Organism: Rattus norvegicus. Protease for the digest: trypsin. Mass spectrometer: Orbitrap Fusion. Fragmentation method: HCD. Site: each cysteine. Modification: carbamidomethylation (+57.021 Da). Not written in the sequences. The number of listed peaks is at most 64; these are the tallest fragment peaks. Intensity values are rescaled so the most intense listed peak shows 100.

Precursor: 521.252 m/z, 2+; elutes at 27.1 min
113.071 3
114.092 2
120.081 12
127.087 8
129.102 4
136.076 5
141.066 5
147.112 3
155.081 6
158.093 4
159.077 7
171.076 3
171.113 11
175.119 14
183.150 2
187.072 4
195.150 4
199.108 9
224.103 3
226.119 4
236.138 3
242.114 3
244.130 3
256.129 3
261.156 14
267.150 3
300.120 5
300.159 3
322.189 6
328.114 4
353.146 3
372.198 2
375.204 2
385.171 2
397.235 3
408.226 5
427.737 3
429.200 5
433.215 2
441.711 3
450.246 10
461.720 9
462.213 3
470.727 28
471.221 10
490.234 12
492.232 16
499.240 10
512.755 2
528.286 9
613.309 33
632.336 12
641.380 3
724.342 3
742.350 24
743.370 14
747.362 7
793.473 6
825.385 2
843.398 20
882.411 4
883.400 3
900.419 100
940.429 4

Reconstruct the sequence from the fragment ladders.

The precursor ion at m/z 521.252 carries charge 2+, so its neutral mass is 1040.489 Da.

Start at 19.018 (water plus a proton) and follow the y series from the C-terminus:
y1 175.119: +156.101 = R
y2 322.189: +147.070 = F
y3 450.246: +128.057 = Q
y4 613.309: +163.063 = Y
y5 742.350: +129.041 = E
Subtracting the last y ion from MH+: 299.15 = maybe L/I + W; order not shown

b series read N-terminus first; origin at a proton (1.007):
b ion 187.072: +186.065 = maybe W, or A + D, or E + G; order not shown
b ion 300.159: +113.087 = L/I
b ion 429.200: +129.041 = E

Result: (186.065 Da)LEYQFR, incomplete where a mass is shown. Each L may be isoleucine.

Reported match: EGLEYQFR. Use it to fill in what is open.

Gap 186.065 -> EG (186.064)
The whole peptide comes to 1040.493 Da, against 1040.489 measured.

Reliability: near certain, 99%
What each peak is:
120.081  immonium F
136.076  immonium Y
158.093  y1-NH3
159.077  a2
175.119  y1
187.072  b2
300.159  b3
322.189  y2
429.200  b4
433.215  y3-NH3
450.246  y3
613.309  y4
724.342  y5-H2O
742.350  y5